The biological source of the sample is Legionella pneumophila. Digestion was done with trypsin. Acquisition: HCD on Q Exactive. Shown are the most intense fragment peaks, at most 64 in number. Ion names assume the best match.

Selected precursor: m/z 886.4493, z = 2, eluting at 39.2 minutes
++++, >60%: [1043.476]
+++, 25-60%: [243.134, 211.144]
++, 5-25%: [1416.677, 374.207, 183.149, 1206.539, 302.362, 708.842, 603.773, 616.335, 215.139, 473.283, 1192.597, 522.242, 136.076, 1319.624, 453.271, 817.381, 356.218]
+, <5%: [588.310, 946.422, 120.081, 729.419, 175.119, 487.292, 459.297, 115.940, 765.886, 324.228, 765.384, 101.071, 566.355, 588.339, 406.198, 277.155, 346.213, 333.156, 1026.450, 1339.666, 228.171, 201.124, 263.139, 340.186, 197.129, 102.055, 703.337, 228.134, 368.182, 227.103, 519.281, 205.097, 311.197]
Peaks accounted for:
ion	m/z
y1 +R	175.119
y4 +NLA	473.283
y5 +D	588.310
y6 +D	703.337
y7 +N	817.381
y8 +E	946.422
y9 +P	1043.476
y9²⁺	522.242
y10 +Y	1206.539
y10²⁺	603.773
y11 +L	1319.624
y12 +P	1416.677
y12²⁺	708.842
y13²⁺ +I	765.384
b2 +LE	243.134
b3 +I	356.218
b4 +P	453.271
b5 +L	566.355
b6 +Y	729.419
y9-NH3	1026.450
a2	215.139
IP-CO internal	183.149
IP internal	211.144
PE internal	227.103
NL internal	228.134
LY internal	277.155
IPL internal	324.228
EIP internal	340.186
PLY internal	374.207
IPLY internal	487.292
imm. E	102.055
imm. Y	136.076
y13²⁺ M+1	765.886
Putative IDs: {"LEIPLYPENDDNLAR": 0.99}
Modifications: none
Calculated monoisotopic mass: 1770.8788 Da
Explained intensity: 85%
Bond coverage: 11 of 14
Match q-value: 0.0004
Observed mass: 1770.884 Da